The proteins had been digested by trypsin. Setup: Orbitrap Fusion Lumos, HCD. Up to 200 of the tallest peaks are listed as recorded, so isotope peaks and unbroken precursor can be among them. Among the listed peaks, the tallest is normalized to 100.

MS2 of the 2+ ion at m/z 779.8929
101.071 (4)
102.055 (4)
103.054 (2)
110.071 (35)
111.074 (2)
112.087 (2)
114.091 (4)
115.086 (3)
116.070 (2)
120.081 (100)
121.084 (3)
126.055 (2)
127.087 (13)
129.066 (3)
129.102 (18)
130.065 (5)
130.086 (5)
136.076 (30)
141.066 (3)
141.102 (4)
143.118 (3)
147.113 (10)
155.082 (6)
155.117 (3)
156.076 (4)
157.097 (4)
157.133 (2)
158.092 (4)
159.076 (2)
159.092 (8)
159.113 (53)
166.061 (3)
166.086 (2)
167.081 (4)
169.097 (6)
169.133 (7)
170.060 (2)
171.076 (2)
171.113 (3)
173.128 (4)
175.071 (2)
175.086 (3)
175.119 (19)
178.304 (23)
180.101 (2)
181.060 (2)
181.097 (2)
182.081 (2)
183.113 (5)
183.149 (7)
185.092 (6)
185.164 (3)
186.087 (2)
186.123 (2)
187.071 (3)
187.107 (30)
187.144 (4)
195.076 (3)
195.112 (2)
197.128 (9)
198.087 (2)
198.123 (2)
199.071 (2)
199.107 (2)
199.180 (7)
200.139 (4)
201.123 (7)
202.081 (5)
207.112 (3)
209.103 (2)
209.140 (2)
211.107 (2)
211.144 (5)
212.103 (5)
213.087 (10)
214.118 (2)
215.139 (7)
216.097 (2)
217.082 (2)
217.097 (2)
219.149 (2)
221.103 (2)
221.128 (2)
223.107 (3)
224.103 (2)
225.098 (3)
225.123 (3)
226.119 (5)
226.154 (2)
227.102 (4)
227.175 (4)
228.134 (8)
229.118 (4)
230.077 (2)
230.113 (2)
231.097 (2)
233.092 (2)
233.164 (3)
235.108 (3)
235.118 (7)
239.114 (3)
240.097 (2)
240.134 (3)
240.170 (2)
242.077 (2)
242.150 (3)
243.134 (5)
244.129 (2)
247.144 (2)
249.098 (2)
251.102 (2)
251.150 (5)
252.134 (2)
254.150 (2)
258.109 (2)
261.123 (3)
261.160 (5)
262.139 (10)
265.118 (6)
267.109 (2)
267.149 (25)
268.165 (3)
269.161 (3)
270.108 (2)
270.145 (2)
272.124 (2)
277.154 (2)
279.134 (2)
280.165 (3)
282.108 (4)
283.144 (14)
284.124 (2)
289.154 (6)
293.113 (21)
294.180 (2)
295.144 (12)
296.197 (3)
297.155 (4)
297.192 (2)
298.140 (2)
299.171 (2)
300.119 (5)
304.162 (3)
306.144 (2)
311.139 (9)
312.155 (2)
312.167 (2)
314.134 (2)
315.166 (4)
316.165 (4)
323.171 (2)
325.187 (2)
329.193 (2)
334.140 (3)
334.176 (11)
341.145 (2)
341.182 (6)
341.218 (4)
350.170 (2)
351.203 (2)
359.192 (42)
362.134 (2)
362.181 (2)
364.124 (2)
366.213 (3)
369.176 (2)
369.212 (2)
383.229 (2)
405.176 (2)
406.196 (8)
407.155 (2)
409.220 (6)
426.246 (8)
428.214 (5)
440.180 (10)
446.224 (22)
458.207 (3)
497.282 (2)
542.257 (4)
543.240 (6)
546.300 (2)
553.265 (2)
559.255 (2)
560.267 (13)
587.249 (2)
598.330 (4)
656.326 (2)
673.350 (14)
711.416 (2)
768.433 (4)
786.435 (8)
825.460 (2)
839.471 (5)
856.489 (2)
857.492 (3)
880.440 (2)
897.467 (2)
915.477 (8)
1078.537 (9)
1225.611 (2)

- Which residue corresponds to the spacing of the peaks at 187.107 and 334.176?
  Here the gap is 147.069, a match for phenylalanine (F) with its residue mass of 147.068.

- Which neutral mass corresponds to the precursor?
  Mass (neutral) 1557.771 Da, computed as (m/z − 1.00728) × 2.

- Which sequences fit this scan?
  SVFFYEILNSPDK, very strong

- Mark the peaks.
  120.081 imm F, 159.113 a2, 359.192 y3, 187.107 b2, 136.076 imm Y, 267.149 internal FF-CO, 446.224 y4, 293.113 internal YE, 129.102 y1-H2O, 283.144 internal FY-CO, 673.350 y6, 560.267 y5, 295.144 internal FF, 334.176 b3, 440.180 internal FYE, 147.113 y1, 262.139 y2, 213.087 internal PD, 311.139 internal FY, 1078.537 y9, 786.435 y7, 406.196 internal YEI, 228.134 internal LN, 915.477 y8, 215.139 internal EI-CO, 199.180 internal IL-CO, 185.092 internal SP, 341.182 y3-H2O, 265.118 internal YE-CO, 169.097 b2-H2O, 543.240 y5-NH3, 202.081 internal NS, 130.086 y1-NH3, 243.134 internal EI, 428.214 y4-H2O, 300.119 internal SPD, 315.166 internal LNS, 227.175 internal IL, 102.055 imm E, 200.139 internal LN-CO, 297.155 internal LNS-H2O, 316.165 b3-H2O, 157.097 internal SP-CO, 167.081 internal SP-H2O, 542.257 y5-H2O, 341.218 internal ILN, 282.108 internal SPD-H2O, 225.123 internal EI-H2O, 458.207 internal FFY, 121.084 imm F 13C, 244.129 y2-H2O, 553.265 internal FYEI, 897.467 y8-H2O, 587.249 internal FFYE, 219.149 internal VF-CO, 247.144 internal VF, 1225.611 y10, 656.326 y6-NH3